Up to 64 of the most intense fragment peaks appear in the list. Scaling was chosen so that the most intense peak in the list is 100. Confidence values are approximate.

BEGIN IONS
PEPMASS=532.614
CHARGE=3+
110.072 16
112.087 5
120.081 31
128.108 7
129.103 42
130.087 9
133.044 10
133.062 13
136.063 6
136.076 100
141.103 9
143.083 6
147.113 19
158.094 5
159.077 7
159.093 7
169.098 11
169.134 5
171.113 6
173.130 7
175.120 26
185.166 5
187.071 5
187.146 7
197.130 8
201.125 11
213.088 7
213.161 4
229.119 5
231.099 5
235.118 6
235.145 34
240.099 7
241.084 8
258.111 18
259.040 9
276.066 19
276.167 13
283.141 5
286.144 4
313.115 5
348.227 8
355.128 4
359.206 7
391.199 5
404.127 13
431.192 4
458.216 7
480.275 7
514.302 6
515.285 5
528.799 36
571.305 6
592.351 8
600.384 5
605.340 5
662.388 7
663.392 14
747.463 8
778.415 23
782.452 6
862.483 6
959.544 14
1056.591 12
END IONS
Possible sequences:
#1 YVGGYPPDFKLPSR	very strong, 99%
Modifications: none; Molecular formula: C76H110N18O20; Share of listed intensity explained: 40%; Cleavages seen: 7 of 13; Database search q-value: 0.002; Source protein: Laminin subunit alpha-3 (LAMA3, Q16787); Organism: Homo sapiens; Measured neutral mass: 1594.820 Da; Peptide ends: one end was not made by the enzyme
Assigned peaks:
175.120: y1
359.206: y3
600.384: y5
747.463: y6
862.483: y7
959.544: y8
480.275: y8²⁺
1056.591: y9
528.799: y9²⁺
158.094: y1-NH3
235.145: a2
391.199: int. DFK
112.087: imm R-NH3
120.081: imm F
136.076: imm Y

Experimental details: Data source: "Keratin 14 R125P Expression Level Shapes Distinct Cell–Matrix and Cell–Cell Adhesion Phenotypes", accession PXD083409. The sample was sourced from Homo sapiens. The sample: material: integrin adhesion complexes from keratinocytes; time: 72 h culture; extract: DTBP-crosslinked integrin adhesion complex isolation, in-gel trypsin digestion. Protease: trypsin. Measured on Q Exactive HF.